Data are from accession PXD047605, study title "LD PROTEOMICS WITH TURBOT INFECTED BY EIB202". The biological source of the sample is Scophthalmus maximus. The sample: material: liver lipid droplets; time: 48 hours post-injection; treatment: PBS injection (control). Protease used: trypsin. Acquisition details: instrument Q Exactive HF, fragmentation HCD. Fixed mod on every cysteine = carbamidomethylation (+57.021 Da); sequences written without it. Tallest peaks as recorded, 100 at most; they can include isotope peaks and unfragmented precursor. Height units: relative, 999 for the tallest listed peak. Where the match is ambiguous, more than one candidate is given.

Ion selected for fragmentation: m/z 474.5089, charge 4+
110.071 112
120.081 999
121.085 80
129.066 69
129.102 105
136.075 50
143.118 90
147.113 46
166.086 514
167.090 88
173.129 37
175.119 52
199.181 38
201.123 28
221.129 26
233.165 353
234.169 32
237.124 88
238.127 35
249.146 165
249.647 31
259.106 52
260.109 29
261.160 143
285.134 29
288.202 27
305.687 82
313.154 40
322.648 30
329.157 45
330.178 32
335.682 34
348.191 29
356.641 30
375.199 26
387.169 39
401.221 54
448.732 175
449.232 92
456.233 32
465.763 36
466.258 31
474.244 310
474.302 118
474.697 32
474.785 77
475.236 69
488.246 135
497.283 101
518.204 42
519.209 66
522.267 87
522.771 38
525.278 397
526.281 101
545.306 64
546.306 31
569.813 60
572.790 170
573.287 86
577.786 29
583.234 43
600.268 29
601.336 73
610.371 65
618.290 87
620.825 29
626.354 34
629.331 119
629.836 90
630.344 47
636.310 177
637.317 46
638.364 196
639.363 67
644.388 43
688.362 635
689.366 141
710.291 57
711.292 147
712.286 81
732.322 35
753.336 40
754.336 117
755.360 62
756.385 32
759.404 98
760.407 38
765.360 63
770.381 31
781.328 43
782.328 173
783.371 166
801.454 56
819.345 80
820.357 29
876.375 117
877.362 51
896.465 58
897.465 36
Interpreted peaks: immonium F = 120.081, b5 = 525.278, b6 = 638.364, y8++ = 448.732, y10++ = 572.790, y2 = 261.160, y11++ = 629.331, immonium H = 110.071, y1-H2O = 129.102, a5 = 497.283, b5 isotope = 526.281, y7 = 759.404, y8++ isotope = 449.232, y11++ isotope = 629.836, y9++ = 522.267, y10++ isotope = 573.287, immonium F isotope = 121.085, b6 isotope = 639.363, a6 = 610.371, y5 = 545.306, y8 = 896.465, y11++ 2nd isotope = 630.344, y1 = 147.113, b3 = 329.157, y7 isotope = 760.407, y9++ isotope = 522.771, y8 isotope = 897.465, y5 isotope = 546.306, y11-NH3++ = 620.825, y3 = 375.199
Candidates:
1. GDRPVILTFHDVGLNNK (near certain, 99%)
PTMs: none | Intensity explained: 39% | Neutral mass: 1894.006 Da